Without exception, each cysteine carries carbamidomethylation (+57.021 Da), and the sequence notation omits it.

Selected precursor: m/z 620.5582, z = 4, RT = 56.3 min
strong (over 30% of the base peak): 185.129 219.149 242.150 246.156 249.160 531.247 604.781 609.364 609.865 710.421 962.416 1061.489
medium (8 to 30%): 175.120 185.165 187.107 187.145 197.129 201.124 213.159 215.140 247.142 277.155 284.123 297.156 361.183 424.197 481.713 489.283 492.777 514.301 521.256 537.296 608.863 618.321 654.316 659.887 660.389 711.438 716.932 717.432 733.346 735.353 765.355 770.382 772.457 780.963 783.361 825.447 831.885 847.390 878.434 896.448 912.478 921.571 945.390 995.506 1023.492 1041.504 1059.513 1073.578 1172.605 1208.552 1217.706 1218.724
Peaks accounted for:
175.12	y1+
185.17	int LV-CO
187.15	int TL-CO
197.13	int TL-H2O
213.16	int LV
215.14	int TL
219.15	int VF-CO
246.16	y2+
247.14	int VF
249.16	a2+
277.16	b2+
361.18	y3+
424.20	y7++
481.71	y8++
489.28	y4+
521.26	b9-H2O++
531.25	y9++
604.78	y10++
618.32	y5+
654.32	y11++
733.35	y6+
847.39	y7+
945.39	y8-NH3+
962.42	y8+
1041.50	b9-H2O+
1059.51	b9+
1061.49	y9+
1172.61	b10+
1208.55	y10+
Sequence: YILNHSETTLVFVDNDEKDAR 0.99
Elemental formula: C108H167N29O38; Monoisotopic mass: 2478.2027 Da; Mass error: +0.4 ppm; Intensity explained: 58%; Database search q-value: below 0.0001; Species: Myxococcus xanthus; Neutral mass: 2478.204 Da

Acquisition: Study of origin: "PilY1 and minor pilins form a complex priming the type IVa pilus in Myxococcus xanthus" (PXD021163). The sample was prepared from Myxococcus xanthus DK 1622. Experimental condition: strain: DK1622 derivative. Enzymatic digestion was performed using trypsin. For these measurements the instrument was Q Exactive.